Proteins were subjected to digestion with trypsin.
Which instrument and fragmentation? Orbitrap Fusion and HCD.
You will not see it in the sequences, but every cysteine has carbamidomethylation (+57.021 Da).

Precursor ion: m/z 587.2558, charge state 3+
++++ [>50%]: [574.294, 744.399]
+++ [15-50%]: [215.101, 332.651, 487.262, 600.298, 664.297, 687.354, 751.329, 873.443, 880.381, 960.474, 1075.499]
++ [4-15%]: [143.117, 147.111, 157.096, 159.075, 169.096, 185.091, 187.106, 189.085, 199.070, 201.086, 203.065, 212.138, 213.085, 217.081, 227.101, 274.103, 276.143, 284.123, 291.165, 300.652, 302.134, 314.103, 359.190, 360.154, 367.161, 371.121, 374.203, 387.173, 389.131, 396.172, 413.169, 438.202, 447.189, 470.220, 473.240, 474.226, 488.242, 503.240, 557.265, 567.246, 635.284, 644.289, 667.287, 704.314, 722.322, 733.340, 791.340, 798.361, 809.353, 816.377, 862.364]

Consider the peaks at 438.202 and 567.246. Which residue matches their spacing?
Taking the difference yields 129.044, in agreement with glutamate (E), residue mass 129.043.

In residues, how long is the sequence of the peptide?
Number of residues: 16.

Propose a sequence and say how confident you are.
M(ox)KPDFSSAESPEM(ox)SGK
P(correct): 0.99
Competing matches: none

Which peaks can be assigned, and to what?
147.111: y1
291.165: y3
438.202: y4
567.246: y5
284.123: y5++
664.297: y6
332.651: y6++
751.329: y7
635.284: b5
722.322: b6
809.353: b7
880.381: b8
187.106: y2-NH3
374.203: y4-CH4SO
600.298: y6-CH4SO
300.652: y6-CH4SO++
367.161: y7-H2O++
816.377: y8-CH4SO
798.361: y15-NH3++
212.138: b2-CH4SO
704.314: b6-H2O
791.340: b7-H2O
396.172: b7-H2O++
862.364: b8-H2O
360.154: int(PDF)
447.189: int(PDFS)

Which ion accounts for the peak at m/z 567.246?
What appears at m/z 567.246 is y5, namely the last 5 residues (EMSGK), charge 1+.